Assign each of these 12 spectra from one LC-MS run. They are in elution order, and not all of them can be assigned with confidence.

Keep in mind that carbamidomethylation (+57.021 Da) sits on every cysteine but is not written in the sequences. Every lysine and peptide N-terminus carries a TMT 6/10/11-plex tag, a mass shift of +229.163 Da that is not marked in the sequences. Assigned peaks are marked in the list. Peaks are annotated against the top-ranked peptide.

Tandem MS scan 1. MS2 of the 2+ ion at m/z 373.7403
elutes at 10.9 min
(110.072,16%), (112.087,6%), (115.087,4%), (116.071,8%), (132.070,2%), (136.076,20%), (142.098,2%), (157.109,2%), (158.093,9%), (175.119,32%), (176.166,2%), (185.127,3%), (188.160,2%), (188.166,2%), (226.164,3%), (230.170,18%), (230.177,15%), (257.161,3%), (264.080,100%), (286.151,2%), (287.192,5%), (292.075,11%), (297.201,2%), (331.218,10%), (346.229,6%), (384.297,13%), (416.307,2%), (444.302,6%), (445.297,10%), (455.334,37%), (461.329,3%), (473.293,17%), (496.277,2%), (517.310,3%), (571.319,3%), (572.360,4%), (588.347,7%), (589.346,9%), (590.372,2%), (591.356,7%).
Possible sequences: unidentified

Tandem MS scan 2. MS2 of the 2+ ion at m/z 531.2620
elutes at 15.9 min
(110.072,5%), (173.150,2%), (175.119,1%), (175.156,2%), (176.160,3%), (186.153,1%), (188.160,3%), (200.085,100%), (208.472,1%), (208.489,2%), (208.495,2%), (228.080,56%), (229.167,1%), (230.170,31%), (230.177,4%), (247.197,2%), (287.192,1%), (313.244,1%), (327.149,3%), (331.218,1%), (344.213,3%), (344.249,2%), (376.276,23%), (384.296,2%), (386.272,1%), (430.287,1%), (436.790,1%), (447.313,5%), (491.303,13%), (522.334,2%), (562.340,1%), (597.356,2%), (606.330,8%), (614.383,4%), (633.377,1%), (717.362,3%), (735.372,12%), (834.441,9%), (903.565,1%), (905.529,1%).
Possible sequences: not identified

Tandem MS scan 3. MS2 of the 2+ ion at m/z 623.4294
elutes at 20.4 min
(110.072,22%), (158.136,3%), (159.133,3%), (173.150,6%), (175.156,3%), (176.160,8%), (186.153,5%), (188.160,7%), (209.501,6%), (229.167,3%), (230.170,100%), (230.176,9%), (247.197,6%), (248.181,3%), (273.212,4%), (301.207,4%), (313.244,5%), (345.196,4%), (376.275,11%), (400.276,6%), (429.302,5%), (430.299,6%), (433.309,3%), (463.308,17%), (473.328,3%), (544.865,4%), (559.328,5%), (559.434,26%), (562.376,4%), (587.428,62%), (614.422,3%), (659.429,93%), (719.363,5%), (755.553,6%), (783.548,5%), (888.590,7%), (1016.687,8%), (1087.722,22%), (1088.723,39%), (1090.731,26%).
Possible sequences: no confident match

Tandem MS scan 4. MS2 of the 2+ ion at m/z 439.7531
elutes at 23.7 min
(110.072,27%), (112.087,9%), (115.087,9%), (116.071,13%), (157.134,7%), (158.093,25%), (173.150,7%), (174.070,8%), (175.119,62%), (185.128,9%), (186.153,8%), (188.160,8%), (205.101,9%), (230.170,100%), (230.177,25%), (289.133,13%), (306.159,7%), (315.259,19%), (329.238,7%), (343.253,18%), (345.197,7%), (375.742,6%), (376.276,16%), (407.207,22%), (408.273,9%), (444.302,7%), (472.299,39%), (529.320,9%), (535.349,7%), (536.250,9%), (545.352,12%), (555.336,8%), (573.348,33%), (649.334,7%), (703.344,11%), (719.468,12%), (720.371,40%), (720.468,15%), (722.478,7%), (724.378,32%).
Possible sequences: none found

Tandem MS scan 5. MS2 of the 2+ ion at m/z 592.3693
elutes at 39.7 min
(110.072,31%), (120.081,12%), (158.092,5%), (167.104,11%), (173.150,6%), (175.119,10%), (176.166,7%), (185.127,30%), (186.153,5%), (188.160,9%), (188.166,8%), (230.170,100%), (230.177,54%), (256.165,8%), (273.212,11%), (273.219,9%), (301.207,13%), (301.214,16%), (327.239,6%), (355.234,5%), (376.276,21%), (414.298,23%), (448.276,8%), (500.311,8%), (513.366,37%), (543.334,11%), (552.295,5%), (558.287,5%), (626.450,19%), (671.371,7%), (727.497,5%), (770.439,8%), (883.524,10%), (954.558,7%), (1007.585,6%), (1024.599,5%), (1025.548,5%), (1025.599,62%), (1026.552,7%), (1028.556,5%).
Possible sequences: no confident match

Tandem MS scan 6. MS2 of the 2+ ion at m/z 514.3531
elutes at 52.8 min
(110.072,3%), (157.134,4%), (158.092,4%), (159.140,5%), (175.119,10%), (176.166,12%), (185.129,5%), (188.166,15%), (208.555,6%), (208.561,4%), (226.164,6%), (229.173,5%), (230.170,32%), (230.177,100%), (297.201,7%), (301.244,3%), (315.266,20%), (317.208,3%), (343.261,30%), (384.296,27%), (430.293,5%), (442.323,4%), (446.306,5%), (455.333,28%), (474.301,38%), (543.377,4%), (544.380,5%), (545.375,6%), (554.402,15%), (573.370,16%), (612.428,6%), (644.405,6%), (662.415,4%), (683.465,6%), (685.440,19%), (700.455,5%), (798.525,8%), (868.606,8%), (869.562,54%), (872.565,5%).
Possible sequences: unidentified

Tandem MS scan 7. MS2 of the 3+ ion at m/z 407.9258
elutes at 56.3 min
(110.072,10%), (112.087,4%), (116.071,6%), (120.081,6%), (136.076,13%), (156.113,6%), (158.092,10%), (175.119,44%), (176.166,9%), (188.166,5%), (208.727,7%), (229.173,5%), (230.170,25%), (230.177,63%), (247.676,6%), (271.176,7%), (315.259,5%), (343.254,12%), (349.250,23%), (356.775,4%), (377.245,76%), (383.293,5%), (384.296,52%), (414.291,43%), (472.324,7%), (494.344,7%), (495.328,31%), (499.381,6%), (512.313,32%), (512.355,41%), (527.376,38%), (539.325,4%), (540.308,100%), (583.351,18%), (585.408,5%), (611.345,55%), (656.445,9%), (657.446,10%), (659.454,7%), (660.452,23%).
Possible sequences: unknown

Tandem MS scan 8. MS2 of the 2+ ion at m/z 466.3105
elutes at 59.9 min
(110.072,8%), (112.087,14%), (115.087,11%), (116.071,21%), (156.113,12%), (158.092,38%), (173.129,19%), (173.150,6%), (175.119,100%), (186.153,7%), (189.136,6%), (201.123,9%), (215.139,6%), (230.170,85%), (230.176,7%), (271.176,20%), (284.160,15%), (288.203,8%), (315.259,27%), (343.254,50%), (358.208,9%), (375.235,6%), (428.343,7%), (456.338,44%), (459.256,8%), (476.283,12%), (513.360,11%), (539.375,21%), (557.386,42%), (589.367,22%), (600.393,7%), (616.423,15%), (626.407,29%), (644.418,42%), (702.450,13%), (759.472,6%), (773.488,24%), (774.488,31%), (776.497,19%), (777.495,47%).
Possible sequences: unidentified

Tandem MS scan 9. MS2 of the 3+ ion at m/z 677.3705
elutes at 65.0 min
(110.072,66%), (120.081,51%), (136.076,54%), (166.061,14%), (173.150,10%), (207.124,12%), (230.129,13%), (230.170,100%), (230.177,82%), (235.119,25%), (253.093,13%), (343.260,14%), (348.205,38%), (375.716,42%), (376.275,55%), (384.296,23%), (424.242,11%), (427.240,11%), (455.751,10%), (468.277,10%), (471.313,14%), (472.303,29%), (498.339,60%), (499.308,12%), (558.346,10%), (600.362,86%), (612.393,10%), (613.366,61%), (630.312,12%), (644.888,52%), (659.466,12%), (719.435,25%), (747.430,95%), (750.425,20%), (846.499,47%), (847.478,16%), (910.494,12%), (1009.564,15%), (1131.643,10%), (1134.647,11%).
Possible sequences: unidentified

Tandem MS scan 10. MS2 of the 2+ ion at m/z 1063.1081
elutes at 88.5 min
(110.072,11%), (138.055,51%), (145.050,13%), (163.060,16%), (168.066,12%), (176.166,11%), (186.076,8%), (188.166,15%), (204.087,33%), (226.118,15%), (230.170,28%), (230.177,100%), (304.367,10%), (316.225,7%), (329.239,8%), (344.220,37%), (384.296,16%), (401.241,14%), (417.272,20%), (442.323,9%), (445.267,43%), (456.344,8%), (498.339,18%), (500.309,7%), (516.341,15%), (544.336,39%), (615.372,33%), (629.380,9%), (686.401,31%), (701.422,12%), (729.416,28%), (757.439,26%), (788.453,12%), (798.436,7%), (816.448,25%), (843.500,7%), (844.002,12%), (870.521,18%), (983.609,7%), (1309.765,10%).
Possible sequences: no peptide assigned

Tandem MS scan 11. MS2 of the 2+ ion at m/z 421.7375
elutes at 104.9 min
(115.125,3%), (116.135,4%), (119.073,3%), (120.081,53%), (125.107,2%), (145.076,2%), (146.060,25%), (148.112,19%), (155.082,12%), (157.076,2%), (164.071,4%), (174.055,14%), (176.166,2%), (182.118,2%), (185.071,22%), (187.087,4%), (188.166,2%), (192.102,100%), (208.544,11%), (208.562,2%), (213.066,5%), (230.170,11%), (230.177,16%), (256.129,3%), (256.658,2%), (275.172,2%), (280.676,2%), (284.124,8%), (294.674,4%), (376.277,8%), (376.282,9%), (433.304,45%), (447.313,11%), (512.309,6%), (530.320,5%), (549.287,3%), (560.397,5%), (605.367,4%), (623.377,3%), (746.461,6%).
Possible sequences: none found

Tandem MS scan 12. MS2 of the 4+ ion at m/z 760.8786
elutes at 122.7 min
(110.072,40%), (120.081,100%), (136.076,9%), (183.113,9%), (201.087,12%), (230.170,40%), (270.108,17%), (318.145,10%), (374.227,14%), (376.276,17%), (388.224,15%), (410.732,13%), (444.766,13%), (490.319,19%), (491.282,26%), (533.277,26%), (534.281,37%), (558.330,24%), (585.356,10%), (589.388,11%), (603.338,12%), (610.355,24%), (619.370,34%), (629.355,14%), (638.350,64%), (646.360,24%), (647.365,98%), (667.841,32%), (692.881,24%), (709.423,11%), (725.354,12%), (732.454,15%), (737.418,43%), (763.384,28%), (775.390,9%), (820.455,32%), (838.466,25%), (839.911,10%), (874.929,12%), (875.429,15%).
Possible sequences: unknown

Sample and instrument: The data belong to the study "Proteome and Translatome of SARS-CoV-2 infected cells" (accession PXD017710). The biological material was derived from Homo sapiens. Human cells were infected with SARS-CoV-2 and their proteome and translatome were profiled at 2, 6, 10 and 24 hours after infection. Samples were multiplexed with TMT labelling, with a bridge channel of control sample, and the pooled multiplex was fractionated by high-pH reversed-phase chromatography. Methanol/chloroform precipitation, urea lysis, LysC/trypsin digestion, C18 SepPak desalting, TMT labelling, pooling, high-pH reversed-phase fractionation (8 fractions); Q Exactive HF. Sample conditions: run type: fraction series; material: cells; fraction: 7. Protein cleavage by trypsin. Instrument = Q Exactive HF; fragmentation = HCD.